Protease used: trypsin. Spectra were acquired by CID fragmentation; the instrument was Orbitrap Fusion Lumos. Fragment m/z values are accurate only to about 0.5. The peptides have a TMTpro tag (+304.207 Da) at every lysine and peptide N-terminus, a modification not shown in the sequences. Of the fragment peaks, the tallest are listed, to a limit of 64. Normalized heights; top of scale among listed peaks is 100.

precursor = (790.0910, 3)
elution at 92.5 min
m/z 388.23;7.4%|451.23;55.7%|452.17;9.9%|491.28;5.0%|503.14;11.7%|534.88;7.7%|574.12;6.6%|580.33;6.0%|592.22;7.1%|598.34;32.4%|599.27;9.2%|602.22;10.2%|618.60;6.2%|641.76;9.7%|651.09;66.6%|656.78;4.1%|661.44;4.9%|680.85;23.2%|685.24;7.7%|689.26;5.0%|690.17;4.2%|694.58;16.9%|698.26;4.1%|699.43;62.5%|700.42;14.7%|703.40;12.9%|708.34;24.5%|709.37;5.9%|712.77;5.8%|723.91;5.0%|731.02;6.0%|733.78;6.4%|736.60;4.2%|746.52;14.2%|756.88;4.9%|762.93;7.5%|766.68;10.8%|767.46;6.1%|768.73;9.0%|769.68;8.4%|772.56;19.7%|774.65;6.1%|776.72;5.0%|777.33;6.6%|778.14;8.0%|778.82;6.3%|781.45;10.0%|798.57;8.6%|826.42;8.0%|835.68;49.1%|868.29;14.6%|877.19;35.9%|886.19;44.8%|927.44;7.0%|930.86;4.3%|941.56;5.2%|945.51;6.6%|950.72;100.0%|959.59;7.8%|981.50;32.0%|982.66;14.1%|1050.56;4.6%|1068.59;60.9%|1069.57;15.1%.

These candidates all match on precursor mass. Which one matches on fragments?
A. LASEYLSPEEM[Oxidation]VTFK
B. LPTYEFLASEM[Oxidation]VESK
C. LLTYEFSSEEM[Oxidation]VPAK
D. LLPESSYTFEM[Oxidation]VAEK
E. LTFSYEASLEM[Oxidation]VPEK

(A)

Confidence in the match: almost certain
Annotation: {"y1": 451.23, "y1 M+1": 452.17, "b7 2+": 534.88, "y2-H2O": 580.33, "y2": 598.34, "y2 M+1": 599.27, "y7 2+": 602.22, "y8-H2O 2+": 641.76, "y8 2+": 651.09, "y9 2+": 694.58, "y3": 699.43, "y3 M+1": 700.42, "b10-H2O 2+": 703.40, "y4-NH3": 781.45, "y4": 798.57, "b12-H2O 2+": 826.42, "b12 2+": 835.68, "b5": 868.29, "b13 2+": 886.19, "y5-H2O": 927.44, "y5": 945.51, "b14-H2O 2+": 950.72, "b14 2+": 959.59, "b6": 981.50, "b6 M+1": 982.66, "b7-H2O": 1050.56, "b7": 1068.59, "b7 M+1": 1069.57}